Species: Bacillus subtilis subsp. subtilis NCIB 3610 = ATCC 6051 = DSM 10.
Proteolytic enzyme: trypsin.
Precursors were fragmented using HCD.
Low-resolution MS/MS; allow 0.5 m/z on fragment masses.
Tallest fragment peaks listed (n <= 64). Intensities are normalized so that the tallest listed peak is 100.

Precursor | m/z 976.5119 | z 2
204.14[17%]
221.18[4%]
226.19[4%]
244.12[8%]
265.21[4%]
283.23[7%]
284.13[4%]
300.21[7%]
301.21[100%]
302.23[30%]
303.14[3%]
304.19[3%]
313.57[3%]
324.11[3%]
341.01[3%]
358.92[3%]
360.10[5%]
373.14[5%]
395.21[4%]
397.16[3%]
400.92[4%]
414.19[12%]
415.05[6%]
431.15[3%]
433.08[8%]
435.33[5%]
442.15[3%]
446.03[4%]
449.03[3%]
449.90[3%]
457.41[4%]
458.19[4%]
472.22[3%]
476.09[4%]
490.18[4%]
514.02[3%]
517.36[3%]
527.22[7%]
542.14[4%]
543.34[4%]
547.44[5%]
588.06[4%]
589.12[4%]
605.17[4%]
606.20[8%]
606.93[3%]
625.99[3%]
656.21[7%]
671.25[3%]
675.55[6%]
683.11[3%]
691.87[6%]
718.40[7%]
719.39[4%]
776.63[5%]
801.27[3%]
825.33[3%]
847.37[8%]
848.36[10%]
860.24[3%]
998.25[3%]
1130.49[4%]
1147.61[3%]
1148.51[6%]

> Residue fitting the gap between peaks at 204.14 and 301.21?
With a residue mass of 97.05, proline (P) matches the gap of 97.07.

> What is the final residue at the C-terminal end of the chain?
It is lysine (K).

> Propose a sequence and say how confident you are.
#1 RYLTALEEGNYDIIPGK, 0.99

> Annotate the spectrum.
| m/z | ion |
|---|---|
| 204.14 | y2 |
| 301.21 | y3 |
| 414.19 | y4 |
| 527.22 | y5 |
| 433.08 | b3 |
| 605.17 | b5 |
| 718.40 | b6 |
| 847.37 | b7 |
| 1147.61 | b10 |
| 397.16 | y4-NH3 |
| 1130.49 | b10-NH3 |

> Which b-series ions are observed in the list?
b3, b5, b6, b7 and b10.

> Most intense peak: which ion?
The ion y3 gives the peak at m/z 301.21; it corresponds to the last 3 residues (PGK), charge 1+.